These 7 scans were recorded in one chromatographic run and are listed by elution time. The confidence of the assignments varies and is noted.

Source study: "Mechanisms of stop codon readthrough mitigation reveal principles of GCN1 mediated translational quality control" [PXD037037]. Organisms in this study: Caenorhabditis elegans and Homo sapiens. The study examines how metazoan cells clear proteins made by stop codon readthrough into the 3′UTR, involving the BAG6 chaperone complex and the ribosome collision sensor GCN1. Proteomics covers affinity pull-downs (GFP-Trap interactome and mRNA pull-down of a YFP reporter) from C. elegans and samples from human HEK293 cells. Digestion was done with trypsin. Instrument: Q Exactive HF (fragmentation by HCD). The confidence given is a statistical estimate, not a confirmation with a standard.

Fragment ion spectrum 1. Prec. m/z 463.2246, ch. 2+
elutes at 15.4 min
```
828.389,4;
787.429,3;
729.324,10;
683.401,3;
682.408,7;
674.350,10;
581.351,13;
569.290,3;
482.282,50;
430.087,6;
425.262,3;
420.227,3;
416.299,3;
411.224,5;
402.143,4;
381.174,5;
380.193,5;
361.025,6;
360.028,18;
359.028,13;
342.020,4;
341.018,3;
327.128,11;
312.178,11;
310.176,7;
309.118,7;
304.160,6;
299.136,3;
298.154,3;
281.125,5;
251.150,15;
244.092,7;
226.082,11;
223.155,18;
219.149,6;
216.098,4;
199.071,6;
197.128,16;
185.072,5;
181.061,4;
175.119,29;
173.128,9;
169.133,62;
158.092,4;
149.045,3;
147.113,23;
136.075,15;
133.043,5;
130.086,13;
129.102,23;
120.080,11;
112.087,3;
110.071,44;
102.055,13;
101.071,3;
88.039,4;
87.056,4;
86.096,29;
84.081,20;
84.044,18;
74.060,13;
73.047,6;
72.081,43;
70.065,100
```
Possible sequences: {"PVC[Carbamidomethyl]GTTYK": "very likely"}
Marked peaks:
```
828.389,4 = y7;
787.429,3 = unassigned;
729.324,10 = y6;
683.401,3 = unassigned;
682.408,7 = unassigned;
674.350,10 = unassigned;
581.351,13 = unassigned;
569.290,3 = y5;
482.282,50 = unassigned;
430.087,6 = unassigned;
425.262,3 = unassigned;
420.227,3 = unassigned;
416.299,3 = unassigned;
411.224,5 = y3;
402.143,4 = unassigned;
381.174,5 = unassigned;
380.193,5 = unassigned;
361.025,6 = unassigned;
360.028,18 = unassigned;
359.028,13 = unassigned;
342.020,4 = unassigned;
341.018,3 = unassigned;
327.128,11 = unassigned;
312.178,11 = unassigned;
310.176,7 = y2;
309.118,7 = unassigned;
304.160,6 = unassigned;
299.136,3 = unassigned;
298.154,3 = unassigned;
281.125,5 = unassigned;
251.150,15 = unassigned;
244.092,7 = unassigned;
226.082,11 = unassigned;
223.155,18 = unassigned;
219.149,6 = unassigned;
216.098,4 = unassigned;
199.071,6 = unassigned;
197.128,16 = b2;
185.072,5 = unassigned;
181.061,4 = unassigned;
175.119,29 = unassigned;
173.128,9 = unassigned;
169.133,62 = a2;
158.092,4 = unassigned;
149.045,3 = unassigned;
147.113,23 = y1;
136.075,15 = Y immonium;
133.043,5 = C(cam) immonium;
130.086,13 = y1-NH3;
129.102,23 = y1-H2O;
120.080,11 = unassigned;
112.087,3 = unassigned;
110.071,44 = unassigned;
102.055,13 = unassigned;
101.071,3 = unassigned;
88.039,4 = unassigned;
87.056,4 = unassigned;
86.096,29 = unassigned;
84.081,20 = K-NH3 immonium;
84.044,18 = unassigned;
74.060,13 = T immonium;
73.047,6 = unassigned;
72.081,43 = V immonium;
70.065,100 = P immonium
```

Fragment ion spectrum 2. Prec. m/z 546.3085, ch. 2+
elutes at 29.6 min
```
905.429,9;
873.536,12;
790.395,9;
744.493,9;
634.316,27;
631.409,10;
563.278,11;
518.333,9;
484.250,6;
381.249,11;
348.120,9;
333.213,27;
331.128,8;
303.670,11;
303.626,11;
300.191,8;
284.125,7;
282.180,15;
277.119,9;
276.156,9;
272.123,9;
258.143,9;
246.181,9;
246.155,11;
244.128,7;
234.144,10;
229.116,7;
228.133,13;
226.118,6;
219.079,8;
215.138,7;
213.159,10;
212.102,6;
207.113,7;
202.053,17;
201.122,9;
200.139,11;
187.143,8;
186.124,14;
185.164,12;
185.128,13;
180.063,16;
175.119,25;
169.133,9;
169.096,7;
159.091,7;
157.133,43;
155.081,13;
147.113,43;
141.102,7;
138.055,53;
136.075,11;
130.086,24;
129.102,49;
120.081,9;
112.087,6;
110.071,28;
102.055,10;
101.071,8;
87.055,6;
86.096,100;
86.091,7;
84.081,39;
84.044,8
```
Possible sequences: {"AM[Oxidation]ELLK[Carbamidomethyl]VSK": "very likely"}
Marked peaks:
```
905.429,9 = unassigned;
873.536,12 = y7;
790.395,9 = unassigned;
744.493,9 = y6;
634.316,27 = unassigned;
631.409,10 = y5;
563.278,11 = unassigned;
518.333,9 = y4;
484.250,6 = unassigned;
381.249,11 = unassigned;
348.120,9 = b3;
333.213,27 = y3;
331.128,8 = unassigned;
303.670,11 = unassigned;
303.626,11 = unassigned;
300.191,8 = unassigned;
284.125,7 = b3-CH4SO;
282.180,15 = unassigned;
277.119,9 = unassigned;
276.156,9 = unassigned;
272.123,9 = unassigned;
258.143,9 = unassigned;
246.181,9 = unassigned;
246.155,11 = unassigned;
244.128,7 = unassigned;
234.144,10 = y2;
229.116,7 = unassigned;
228.133,13 = unassigned;
226.118,6 = unassigned;
219.079,8 = b2;
215.138,7 = unassigned;
213.159,10 = unassigned;
212.102,6 = unassigned;
207.113,7 = unassigned;
202.053,17 = unassigned;
201.122,9 = unassigned;
200.139,11 = unassigned;
187.143,8 = unassigned;
186.124,14 = unassigned;
185.164,12 = unassigned;
185.128,13 = unassigned;
180.063,16 = unassigned;
175.119,25 = unassigned;
169.133,9 = unassigned;
169.096,7 = unassigned;
159.091,7 = unassigned;
157.133,43 = unassigned;
155.081,13 = b2-CH4SO;
147.113,43 = y1;
141.102,7 = unassigned;
138.055,53 = unassigned;
136.075,11 = unassigned;
130.086,24 = y1-NH3;
129.102,49 = y1-H2O;
120.081,9 = unassigned;
112.087,6 = unassigned;
110.071,28 = unassigned;
102.055,10 = E immonium;
101.071,8 = unassigned;
87.055,6 = unassigned;
86.096,100 = L/I immonium;
86.091,7 = unassigned;
84.081,39 = K-NH3 immonium;
84.044,8 = E-H2O immonium
```

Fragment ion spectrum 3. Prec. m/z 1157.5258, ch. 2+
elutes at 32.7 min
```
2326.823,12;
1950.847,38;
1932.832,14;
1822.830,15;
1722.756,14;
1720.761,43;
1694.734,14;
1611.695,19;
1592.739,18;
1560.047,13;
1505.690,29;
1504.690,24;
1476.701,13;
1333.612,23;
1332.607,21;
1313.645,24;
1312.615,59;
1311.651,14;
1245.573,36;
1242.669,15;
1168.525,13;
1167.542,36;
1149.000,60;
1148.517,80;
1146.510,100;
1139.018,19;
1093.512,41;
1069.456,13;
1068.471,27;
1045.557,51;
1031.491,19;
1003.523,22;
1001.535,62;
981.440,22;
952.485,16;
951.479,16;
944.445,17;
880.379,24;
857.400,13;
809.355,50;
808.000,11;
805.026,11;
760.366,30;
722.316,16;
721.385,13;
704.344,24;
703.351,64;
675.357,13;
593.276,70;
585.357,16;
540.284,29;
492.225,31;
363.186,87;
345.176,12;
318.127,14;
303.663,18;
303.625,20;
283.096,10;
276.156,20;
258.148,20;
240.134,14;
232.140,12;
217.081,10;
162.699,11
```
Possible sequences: {"RTGGPAYGPSSDVSTASETESEK via the M+1 peak": "near certain"}
Marked peaks:
```
2326.823,12 = unassigned;
1950.847,38 = b20;
1932.832,14 = b20-H2O;
1822.830,15 = unassigned;
1722.756,14 = unassigned;
1720.761,43 = b18;
1694.734,14 = unassigned;
1611.695,19 = unassigned;
1592.739,18 = unassigned;
1560.047,13 = unassigned;
1505.690,29 = b16 M+1;
1504.690,24 = b16;
1476.701,13 = a16;
1333.612,23 = b14 M+1;
1332.607,21 = b14;
1313.645,24 = unassigned;
1312.615,59 = unassigned;
1311.651,14 = unassigned;
1245.573,36 = b13;
1242.669,15 = unassigned;
1168.525,13 = unassigned;
1167.542,36 = y11;
1149.000,60 = unassigned;
1148.517,80 = precursor-NH3 2+;
1146.510,100 = b12;
1139.018,19 = unassigned;
1093.512,41 = unassigned;
1069.456,13 = unassigned;
1068.471,27 = y10;
1045.557,51 = unassigned;
1031.491,19 = b11;
1003.523,22 = unassigned;
1001.535,62 = unassigned;
981.440,22 = y9;
952.485,16 = unassigned;
951.479,16 = unassigned;
944.445,17 = b10;
880.379,24 = y8;
857.400,13 = unassigned;
809.355,50 = y7;
808.000,11 = unassigned;
805.026,11 = unassigned;
760.366,30 = b8;
722.316,16 = y6;
721.385,13 = unassigned;
704.344,24 = unassigned;
703.351,64 = b7;
675.357,13 = a7;
593.276,70 = y5;
585.357,16 = unassigned;
540.284,29 = b6;
492.225,31 = y4;
363.186,87 = y3;
345.176,12 = y3-H2O;
318.127,14 = internal-SET;
303.663,18 = unassigned;
303.625,20 = unassigned;
283.096,10 = unassigned;
276.156,20 = y2;
258.148,20 = y2-H2O;
240.134,14 = unassigned;
232.140,12 = unassigned;
217.081,10 = internal-SE;
162.699,11 = unassigned
```

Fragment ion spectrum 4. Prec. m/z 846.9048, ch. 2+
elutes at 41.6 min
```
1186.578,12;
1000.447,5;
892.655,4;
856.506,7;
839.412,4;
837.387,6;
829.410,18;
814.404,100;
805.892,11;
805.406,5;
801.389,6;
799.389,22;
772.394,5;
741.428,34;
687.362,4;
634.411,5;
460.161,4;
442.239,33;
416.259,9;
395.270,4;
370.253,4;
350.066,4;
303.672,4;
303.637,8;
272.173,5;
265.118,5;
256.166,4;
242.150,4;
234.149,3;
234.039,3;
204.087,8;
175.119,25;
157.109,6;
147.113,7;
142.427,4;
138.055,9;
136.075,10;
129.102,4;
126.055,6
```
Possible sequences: {"RIGDELDSNM[Oxidation]ELQR via the M+1 peak": "likely"}
Marked peaks:
```
1186.578,12 = y10-CH4SO;
1000.447,5 = unassigned;
892.655,4 = unassigned;
856.506,7 = unassigned;
839.412,4 = unassigned;
837.387,6 = precursor-H2O 2+;
829.410,18 = unassigned;
814.404,100 = precursor-CH4SO 2+;
805.892,11 = unassigned;
805.406,5 = unassigned;
801.389,6 = unassigned;
799.389,22 = b7;
772.394,5 = unassigned;
741.428,34 = unassigned;
687.362,4 = unassigned;
634.411,5 = unassigned;
460.161,4 = unassigned;
442.239,33 = b4;
416.259,9 = y3;
395.270,4 = unassigned;
370.253,4 = unassigned;
350.066,4 = unassigned;
303.672,4 = unassigned;
303.637,8 = unassigned;
272.173,5 = unassigned;
265.118,5 = unassigned;
256.166,4 = unassigned;
242.150,4 = unassigned;
234.149,3 = unassigned;
234.039,3 = unassigned;
204.087,8 = unassigned;
175.119,25 = y1;
157.109,6 = y1-H2O;
147.113,7 = unassigned;
142.427,4 = unassigned;
138.055,9 = unassigned;
136.075,10 = unassigned;
129.102,4 = unassigned;
126.055,6 = unassigned
```

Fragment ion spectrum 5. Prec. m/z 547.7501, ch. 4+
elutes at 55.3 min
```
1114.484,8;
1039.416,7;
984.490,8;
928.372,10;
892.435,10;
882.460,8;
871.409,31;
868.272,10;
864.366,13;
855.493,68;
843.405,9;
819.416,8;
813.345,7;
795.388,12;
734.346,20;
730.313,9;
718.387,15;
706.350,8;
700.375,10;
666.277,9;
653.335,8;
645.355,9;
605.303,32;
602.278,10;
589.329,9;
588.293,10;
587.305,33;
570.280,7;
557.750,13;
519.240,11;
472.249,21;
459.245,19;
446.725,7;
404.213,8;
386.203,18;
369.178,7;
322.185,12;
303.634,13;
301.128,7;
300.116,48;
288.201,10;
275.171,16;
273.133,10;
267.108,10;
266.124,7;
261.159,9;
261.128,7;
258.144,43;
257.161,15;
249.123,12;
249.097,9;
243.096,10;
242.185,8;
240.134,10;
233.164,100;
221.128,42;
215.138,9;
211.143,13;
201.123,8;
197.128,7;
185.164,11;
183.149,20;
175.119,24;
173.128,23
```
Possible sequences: {"FLGLYRDEHQDFM[Oxidation]DEQK via the M+1 peak": "very likely"}
Marked peaks:
```
1114.484,8 = unassigned;
1039.416,7 = unassigned;
984.490,8 = unassigned;
928.372,10 = y7;
892.435,10 = unassigned;
882.460,8 = unassigned;
871.409,31 = unassigned;
868.272,10 = unassigned;
864.366,13 = y7-CH4SO;
855.493,68 = unassigned;
843.405,9 = unassigned;
819.416,8 = unassigned;
813.345,7 = y6;
795.388,12 = unassigned;
734.346,20 = unassigned;
730.313,9 = unassigned;
718.387,15 = unassigned;
706.350,8 = unassigned;
700.375,10 = unassigned;
666.277,9 = y5;
653.335,8 = unassigned;
645.355,9 = unassigned;
605.303,32 = unassigned;
602.278,10 = y5-CH4SO;
589.329,9 = unassigned;
588.293,10 = unassigned;
587.305,33 = unassigned;
570.280,7 = unassigned;
557.750,13 = unassigned;
519.240,11 = y4;
472.249,21 = unassigned;
459.245,19 = unassigned;
446.725,7 = unassigned;
404.213,8 = y3;
386.203,18 = y3-H2O;
369.178,7 = unassigned;
322.185,12 = unassigned;
303.634,13 = unassigned;
301.128,7 = unassigned;
300.116,48 = unassigned;
288.201,10 = unassigned;
275.171,16 = y2;
273.133,10 = unassigned;
267.108,10 = unassigned;
266.124,7 = unassigned;
261.159,9 = b2;
261.128,7 = unassigned;
258.144,43 = y2-NH3;
257.161,15 = y2-H2O;
249.123,12 = unassigned;
249.097,9 = unassigned;
243.096,10 = unassigned;
242.185,8 = unassigned;
240.134,10 = unassigned;
233.164,100 = a2;
221.128,42 = unassigned;
215.138,9 = unassigned;
211.143,13 = unassigned;
201.123,8 = unassigned;
197.128,7 = unassigned;
185.164,11 = unassigned;
183.149,20 = unassigned;
175.119,24 = unassigned;
173.128,23 = unassigned
```

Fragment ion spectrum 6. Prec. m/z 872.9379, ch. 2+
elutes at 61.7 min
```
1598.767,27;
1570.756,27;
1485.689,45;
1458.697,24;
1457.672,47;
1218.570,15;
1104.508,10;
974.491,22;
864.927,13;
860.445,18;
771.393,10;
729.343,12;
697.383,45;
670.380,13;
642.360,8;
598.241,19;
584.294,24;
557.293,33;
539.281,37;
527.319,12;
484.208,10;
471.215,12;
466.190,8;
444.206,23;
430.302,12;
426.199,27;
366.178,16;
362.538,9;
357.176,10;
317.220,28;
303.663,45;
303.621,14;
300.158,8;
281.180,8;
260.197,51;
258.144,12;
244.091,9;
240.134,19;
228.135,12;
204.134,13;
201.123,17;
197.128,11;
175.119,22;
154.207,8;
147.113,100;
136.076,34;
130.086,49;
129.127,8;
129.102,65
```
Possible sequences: {"RGPC[Carbamidomethyl]IIYNEDN[Ammonia-loss]GIIK": "very likely"}
Marked peaks:
```
1598.767,27 = b14;
1570.756,27 = y14-H2O;
1485.689,45 = b13;
1458.697,24 = unassigned;
1457.672,47 = unassigned;
1218.570,15 = b10;
1104.508,10 = unassigned;
974.491,22 = b8;
864.927,13 = unassigned;
860.445,18 = b7;
771.393,10 = y7;
729.343,12 = unassigned;
697.383,45 = b6;
670.380,13 = unassigned;
642.360,8 = unassigned;
598.241,19 = unassigned;
584.294,24 = b5;
557.293,33 = unassigned;
539.281,37 = unassigned;
527.319,12 = y5;
484.208,10 = unassigned;
471.215,12 = b4;
466.190,8 = unassigned;
444.206,23 = unassigned;
430.302,12 = y4;
426.199,27 = unassigned;
366.178,16 = unassigned;
362.538,9 = unassigned;
357.176,10 = unassigned;
317.220,28 = unassigned;
303.663,45 = unassigned;
303.621,14 = unassigned;
300.158,8 = unassigned;
281.180,8 = unassigned;
260.197,51 = y2;
258.144,12 = unassigned;
244.091,9 = internal-NE;
240.134,19 = unassigned;
228.135,12 = unassigned;
204.134,13 = unassigned;
201.123,17 = unassigned;
197.128,11 = unassigned;
175.119,22 = unassigned;
154.207,8 = unassigned;
147.113,100 = y1;
136.076,34 = Y immonium;
130.086,49 = y1-NH3;
129.127,8 = unassigned;
129.102,65 = y1-H2O
```

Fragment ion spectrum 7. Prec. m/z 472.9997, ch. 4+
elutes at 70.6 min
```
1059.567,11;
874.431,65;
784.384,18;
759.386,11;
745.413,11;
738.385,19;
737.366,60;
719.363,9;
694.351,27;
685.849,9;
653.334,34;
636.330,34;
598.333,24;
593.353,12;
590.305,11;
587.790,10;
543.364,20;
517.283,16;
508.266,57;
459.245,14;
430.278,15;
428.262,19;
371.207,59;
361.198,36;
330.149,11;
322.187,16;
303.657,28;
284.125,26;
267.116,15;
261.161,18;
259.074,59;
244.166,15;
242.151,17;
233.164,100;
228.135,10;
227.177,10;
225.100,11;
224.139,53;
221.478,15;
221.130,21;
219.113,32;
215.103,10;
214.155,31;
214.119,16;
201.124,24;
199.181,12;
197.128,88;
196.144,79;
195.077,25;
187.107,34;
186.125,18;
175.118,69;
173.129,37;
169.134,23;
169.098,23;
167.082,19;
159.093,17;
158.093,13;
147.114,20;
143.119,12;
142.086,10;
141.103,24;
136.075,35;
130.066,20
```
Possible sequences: {"QIFLGGVDK[Carbamidomethyl]HTQFWR": "likely"}
Marked peaks:
```
1059.567,11 = y7;
874.431,65 = y6;
784.384,18 = unassigned;
759.386,11 = unassigned;
745.413,11 = unassigned;
738.385,19 = unassigned;
737.366,60 = y5;
719.363,9 = y5-H2O;
694.351,27 = y11 2+;
685.849,9 = unassigned;
653.334,34 = unassigned;
636.330,34 = y4;
598.333,24 = b6-H2O;
593.353,12 = unassigned;
590.305,11 = unassigned;
587.790,10 = y8 2+;
543.364,20 = unassigned;
517.283,16 = unassigned;
508.266,57 = y3;
459.245,14 = unassigned;
430.278,15 = unassigned;
428.262,19 = unassigned;
371.207,59 = b3-H2O;
361.198,36 = y2;
330.149,11 = unassigned;
322.187,16 = unassigned;
303.657,28 = unassigned;
284.125,26 = unassigned;
267.116,15 = unassigned;
261.161,18 = unassigned;
259.074,59 = unassigned;
244.166,15 = unassigned;
242.151,17 = b2;
233.164,100 = unassigned;
228.135,10 = internal-LGG;
227.177,10 = unassigned;
225.100,11 = unassigned;
224.139,53 = b2-H2O;
221.478,15 = unassigned;
221.130,21 = unassigned;
219.113,32 = unassigned;
215.103,10 = unassigned;
214.155,31 = a2;
214.119,16 = internal-GGV;
201.124,24 = unassigned;
199.181,12 = unassigned;
197.128,88 = unassigned;
196.144,79 = unassigned;
195.077,25 = unassigned;
187.107,34 = unassigned;
186.125,18 = unassigned;
175.118,69 = y1;
173.129,37 = unassigned;
169.134,23 = unassigned;
169.098,23 = unassigned;
167.082,19 = unassigned;
159.093,17 = W immonium;
158.093,13 = y1-NH3;
147.114,20 = unassigned;
143.119,12 = unassigned;
142.086,10 = unassigned;
141.103,24 = unassigned;
136.075,35 = unassigned;
130.066,20 = unassigned
```